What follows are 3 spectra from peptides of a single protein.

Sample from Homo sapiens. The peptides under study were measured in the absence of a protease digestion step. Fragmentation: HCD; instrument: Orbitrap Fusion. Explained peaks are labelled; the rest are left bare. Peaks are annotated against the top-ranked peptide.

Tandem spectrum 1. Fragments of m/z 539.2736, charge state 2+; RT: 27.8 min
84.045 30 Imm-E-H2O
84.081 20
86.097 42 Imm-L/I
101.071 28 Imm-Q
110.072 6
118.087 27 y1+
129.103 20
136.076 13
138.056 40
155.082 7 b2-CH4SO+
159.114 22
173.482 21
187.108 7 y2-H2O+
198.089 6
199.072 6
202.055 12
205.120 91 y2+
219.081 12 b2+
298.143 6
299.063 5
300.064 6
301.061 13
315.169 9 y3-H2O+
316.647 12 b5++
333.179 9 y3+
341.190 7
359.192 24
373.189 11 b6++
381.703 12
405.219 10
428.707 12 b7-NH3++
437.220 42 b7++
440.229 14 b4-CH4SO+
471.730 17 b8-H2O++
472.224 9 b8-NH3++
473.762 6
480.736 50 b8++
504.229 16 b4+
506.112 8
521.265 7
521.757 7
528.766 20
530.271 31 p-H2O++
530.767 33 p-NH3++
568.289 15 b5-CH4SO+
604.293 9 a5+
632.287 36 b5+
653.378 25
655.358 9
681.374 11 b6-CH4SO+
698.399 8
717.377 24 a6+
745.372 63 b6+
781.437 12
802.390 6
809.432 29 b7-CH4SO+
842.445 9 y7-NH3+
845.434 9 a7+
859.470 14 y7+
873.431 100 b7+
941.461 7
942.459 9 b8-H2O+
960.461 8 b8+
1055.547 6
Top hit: AM(+15.99)ERQLQSV [very high]

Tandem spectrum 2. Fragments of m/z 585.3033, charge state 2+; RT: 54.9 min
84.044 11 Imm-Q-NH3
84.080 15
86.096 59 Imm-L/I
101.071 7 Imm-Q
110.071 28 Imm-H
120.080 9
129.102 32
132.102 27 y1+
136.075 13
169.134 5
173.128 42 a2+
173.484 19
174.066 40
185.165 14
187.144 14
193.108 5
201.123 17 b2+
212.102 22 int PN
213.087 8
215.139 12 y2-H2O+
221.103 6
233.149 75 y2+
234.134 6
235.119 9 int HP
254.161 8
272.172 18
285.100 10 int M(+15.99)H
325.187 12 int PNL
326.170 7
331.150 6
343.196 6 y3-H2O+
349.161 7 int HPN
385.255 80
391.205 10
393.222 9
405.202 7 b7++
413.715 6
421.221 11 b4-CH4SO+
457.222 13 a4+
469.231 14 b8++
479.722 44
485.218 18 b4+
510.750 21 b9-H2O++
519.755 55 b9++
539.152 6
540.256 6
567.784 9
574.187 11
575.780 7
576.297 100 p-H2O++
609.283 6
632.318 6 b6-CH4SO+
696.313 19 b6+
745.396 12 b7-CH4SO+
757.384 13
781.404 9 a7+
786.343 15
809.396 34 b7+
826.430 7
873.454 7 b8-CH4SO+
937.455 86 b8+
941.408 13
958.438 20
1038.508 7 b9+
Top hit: SLM(+15.99)HPNLQTL [very high]

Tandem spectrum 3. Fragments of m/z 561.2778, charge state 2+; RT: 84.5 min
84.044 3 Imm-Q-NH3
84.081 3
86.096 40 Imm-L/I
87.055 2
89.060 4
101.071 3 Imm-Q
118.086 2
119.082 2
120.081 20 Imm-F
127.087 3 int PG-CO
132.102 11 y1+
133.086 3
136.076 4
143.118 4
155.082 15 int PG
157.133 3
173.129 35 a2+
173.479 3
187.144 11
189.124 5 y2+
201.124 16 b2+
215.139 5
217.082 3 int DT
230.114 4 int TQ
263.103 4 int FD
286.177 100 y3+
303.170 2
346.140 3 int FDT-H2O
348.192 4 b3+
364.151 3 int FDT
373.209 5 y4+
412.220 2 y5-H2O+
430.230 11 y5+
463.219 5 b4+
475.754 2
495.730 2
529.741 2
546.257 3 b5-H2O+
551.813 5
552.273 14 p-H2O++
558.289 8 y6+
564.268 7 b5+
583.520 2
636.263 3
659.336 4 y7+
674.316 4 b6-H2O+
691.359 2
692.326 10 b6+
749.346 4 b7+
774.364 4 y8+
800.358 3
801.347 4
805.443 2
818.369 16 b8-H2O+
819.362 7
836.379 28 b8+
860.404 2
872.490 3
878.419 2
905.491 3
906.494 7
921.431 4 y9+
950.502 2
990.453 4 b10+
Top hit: SLFDTQGSPGL [very high]

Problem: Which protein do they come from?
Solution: Probable E3 ubiquitin-protein ligase HECTD4 (HECTD4, Q9Y4D8).